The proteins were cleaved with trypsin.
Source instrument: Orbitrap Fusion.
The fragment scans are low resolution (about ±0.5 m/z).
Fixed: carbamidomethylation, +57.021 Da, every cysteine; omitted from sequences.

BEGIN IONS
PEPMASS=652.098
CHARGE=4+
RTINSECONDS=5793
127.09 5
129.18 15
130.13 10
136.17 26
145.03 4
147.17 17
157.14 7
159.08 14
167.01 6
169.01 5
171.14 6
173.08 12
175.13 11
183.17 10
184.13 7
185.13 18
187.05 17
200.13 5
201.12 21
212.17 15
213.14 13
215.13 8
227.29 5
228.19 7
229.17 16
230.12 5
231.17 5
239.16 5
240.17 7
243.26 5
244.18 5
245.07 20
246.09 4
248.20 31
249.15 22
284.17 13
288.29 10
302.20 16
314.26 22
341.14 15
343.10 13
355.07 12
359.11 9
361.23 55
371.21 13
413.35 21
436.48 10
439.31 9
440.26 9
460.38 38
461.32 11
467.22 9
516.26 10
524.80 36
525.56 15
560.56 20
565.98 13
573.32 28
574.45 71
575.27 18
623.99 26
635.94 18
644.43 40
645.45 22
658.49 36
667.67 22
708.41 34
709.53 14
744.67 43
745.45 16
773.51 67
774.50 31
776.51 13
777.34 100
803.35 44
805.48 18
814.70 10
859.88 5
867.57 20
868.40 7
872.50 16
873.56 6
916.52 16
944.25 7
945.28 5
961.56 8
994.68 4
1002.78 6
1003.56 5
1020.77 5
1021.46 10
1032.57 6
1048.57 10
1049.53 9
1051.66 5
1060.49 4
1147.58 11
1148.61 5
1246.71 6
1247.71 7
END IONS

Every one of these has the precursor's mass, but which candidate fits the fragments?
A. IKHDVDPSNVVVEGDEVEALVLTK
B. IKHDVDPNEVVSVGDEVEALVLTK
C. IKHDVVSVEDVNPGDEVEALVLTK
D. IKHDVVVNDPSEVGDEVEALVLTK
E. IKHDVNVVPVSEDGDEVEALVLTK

B: IKHDVDPNEVVSVGDEVEALVLTK. Totals of matched b and y ions: 18 for A, 24 for B, 18 for C, 21 for D and 19 for E.

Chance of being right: 0.99
What each peak is:
y1-H2O	129.18
y1	147.17
y2	248.20
y3	361.23
y4	460.38
y4 iso1	461.32
b9++	524.80
b10++	574.45
b11++	623.99
y6	644.43
y6 iso1	645.45
b12-H2O++	658.49
b12++	667.67
b6	708.41
b6 iso1	709.53
y7	773.51
y7 iso1	774.50
b15++	803.35
b7	805.48
b16++	867.57
y8	872.50
y8 iso1	873.56
b9	1048.57
b10	1147.58
b10 iso1	1148.61